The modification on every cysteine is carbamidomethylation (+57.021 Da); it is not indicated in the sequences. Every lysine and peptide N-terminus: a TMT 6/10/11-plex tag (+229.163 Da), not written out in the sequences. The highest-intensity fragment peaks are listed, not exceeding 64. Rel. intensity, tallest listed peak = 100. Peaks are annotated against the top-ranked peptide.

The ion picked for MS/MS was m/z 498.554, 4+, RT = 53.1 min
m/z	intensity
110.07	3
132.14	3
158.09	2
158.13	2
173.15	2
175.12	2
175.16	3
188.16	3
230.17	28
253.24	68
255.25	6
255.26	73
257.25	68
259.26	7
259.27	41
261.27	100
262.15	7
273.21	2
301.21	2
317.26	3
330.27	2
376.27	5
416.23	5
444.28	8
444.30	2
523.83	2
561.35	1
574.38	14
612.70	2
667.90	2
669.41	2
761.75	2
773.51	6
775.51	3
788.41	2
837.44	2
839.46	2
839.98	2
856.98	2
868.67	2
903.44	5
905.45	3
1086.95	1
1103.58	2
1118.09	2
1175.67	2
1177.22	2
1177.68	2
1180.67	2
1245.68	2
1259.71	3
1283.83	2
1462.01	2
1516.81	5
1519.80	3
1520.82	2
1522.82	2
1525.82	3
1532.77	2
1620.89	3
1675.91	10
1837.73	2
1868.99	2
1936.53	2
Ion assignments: 376.27 [y1 +K], 574.38 [y3 +PT], 523.83 [y5++ +DK], 301.21 [b1 +A], 416.23 [b2 +D], 273.21 [a1], 230.17 [tag ion]
Sequence: ADGKDDKPTK, very likely, 90%
PTMs: only the fixed ones
Calculated monoisotopic mass: 1990.1870 Da
Share of listed intensity explained: 10%
Bonds covered: 5 of 9
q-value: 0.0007
Protein: 60S ribosomal protein L7a (MGAL_10B087486, A0A8B6FKT0)
Position in protein: 122-131
Taxon: Mytilus galloprovincialis
Neutral mass: 1990.187 Da
Stretches of unproven order: G3-D5, D6-K7, P8-T9

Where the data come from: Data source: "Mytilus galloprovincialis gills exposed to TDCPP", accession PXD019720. Sample: Mytilus galloprovincialis. Sample details: run type: fraction series; material: gills; mixed conditions: control, solvent control (acetone) and TDCPP 10 µg/L at 7 and 28 days; extract: high pH reversed-phase peptide fraction; fraction: fraction 4. The proteins underwent trypsin digestion. The instrument in this experiment was LTQ Orbitrap Elite.